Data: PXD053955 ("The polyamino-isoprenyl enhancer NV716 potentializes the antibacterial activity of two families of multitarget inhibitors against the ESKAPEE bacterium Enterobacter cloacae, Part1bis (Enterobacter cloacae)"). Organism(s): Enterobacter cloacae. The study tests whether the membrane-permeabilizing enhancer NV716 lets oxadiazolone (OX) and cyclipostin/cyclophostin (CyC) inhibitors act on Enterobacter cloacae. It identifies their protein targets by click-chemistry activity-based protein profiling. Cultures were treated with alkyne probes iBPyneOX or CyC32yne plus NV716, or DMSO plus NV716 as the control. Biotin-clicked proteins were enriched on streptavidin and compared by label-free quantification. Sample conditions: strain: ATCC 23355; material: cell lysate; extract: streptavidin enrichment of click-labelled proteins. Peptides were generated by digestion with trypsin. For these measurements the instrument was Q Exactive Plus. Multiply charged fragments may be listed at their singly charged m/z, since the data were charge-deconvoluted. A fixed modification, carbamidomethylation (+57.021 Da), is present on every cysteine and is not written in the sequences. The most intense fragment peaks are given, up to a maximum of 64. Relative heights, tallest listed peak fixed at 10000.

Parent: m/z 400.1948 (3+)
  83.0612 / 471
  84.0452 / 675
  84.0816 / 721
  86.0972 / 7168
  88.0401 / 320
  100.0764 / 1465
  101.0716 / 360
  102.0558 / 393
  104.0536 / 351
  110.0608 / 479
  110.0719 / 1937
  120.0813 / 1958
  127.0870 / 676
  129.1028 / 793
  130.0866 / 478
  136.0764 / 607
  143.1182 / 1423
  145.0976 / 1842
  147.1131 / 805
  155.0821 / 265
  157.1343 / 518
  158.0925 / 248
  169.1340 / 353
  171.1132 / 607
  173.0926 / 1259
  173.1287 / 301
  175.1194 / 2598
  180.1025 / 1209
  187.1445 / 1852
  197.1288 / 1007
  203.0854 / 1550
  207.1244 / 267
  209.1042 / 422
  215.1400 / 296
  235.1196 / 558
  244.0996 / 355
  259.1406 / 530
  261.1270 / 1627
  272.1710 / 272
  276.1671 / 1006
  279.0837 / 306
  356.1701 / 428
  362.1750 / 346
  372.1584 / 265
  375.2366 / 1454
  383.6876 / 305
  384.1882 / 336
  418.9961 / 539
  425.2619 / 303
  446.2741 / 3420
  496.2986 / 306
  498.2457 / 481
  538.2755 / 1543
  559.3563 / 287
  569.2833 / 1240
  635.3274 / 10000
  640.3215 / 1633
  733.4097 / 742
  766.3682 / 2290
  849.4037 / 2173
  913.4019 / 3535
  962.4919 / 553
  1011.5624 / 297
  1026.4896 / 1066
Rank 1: ATIM(+15.99)MPHPER
Conf.: 99%
Formula: C50H83N15O15S2; Theoretical neutral mass: 1197.5634 Da; Precursor error: -0.7 ppm; Matched intensity: 61%; Backbone bonds with an ion: 6 of 9; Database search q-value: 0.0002
Marked peaks: imm E-H2O (84.0452), imm L/I (86.0972), imm E (102.0558), imm M (104.0536), imm H (110.0719), a2 (145.0976), b2-H2O (155.0821), y1-NH3 (158.0925), b2 (173.0926), y1 (175.1194), int. TI-CO (187.1445), int. TI-H2O (197.1288), int. PH-CO (207.1244), int. TI (215.1400), int. PH (235.1196), y4-NH3^2 (261.1270), int. M(+15.99)M (279.0837), int. TIM(+15.99) (362.1750), y6^2 (383.6876), y3-NH3 (384.1882), y4 (538.2755), y5 (635.3274), y6 (766.3682), y7-CH4SO (849.4037), y7 (913.4019), y8-CH4SO (962.4919), y8 (1026.4896)